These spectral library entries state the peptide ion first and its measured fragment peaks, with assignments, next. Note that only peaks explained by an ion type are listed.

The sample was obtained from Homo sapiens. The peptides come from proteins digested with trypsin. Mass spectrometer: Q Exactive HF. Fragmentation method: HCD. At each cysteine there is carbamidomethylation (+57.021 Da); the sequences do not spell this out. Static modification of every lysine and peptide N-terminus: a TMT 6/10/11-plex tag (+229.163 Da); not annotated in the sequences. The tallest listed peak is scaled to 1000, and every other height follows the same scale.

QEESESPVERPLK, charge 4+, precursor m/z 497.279
112.087 : 65 immonium R-NH3
230.170 : 1000 intact tag
293.710 : 58 y3++
330.233 : 100 a1
356.564 : 81 y7+++
358.228 : 424 b1
371.761 : 132 y4++
376.275 : 327 y1
436.282 : 183 y5++
459.276 : 413 a2
482.272 : 68 int(PVER)
485.816 : 430 y6++
487.271 : 529 b2
534.342 : 567 y7++
577.858 : 227 y8++
586.413 : 366 y3
588.319 : 155 a3
616.314 : 416 b3
675.350 : 76 a4
685.335 : 222 b4-H2O
703.345 : 223 b4
804.394 : 94 a5
832.388 : 136 b5
Match confidence: almost certain, 99%

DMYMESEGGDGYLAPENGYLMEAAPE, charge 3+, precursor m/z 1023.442
115.050 : 27 int(GG)
136.076 : 496 immonium Y
141.102 : 37 int(AP-CO)
148.060 : 29 y1
169.097 : 29 int(AP)
173.056 : 31 int(GD)
193.097 : 50 int(GY-CO)
199.071 : 27 int(ES-H2O)
217.082 : 39 int(ES)
221.092 : 36 int(GY)
227.103 : 179 y2-H2O
230.077 : 49 int(GGD)
230.170 : 110 intact tag
245.113 : 1000 y2
261.090 : 53 int(ME)
287.098 : 36 int(GGDG)
316.150 : 39 y3
332.127 : 29 int(MEA)
334.175 : 31 int(GYL)
335.134 : 65 int(NGY)
341.145 : 109 int(PEN)
345.196 : 95 b1
398.167 : 97 int(PENG)
448.242 : 37 a2
476.237 : 120 b2
561.230 : 60 int(PENGY)
611.307 : 72 a3
639.301 : 312 b3
674.313 : 39 int(PENGYL)
742.348 : 44 y7-H2O
770.342 : 281 b4
871.390 : 56 a5
899.385 : 333 b5
968.406 : 84 b6-H2O
986.418 : 114 b6
1087.465 : 32 a7
1097.449 : 61 b7-H2O
1115.460 : 122 b7
1172.480 : 44 b8
1229.504 : 27 b9
1344.531 : 90 b10
1401.551 : 126 b11
1536.621 : 42 a12
1564.616 : 42 b12
Match confidence: almost certain, 99%

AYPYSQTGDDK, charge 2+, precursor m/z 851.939
136.076 : 65 immonium Y
216.098 : 35 int(SQ)
230.170 : 1000 intact tag
233.128 : 98 int(YP-CO)
261.123 : 57 int(YP)
273.212 : 313 a1
301.207 : 648 b1
348.155 : 29 int(PYS)
376.276 : 459 y1
436.276 : 244 a2
464.270 : 373 b2
491.302 : 222 y2
606.329 : 34 y3
663.351 : 109 y4
696.391 : 52 a4
724.386 : 50 b4
764.398 : 114 y5
811.418 : 40 b5
875.424 : 28 y6-NH3
979.489 : 95 y7
1142.553 : 40 y8
1212.571 : 29 b9
1221.597 : 27 y9-H2O
1239.605 : 145 y9
1402.669 : 29 y10
Match confidence: almost certain, 99%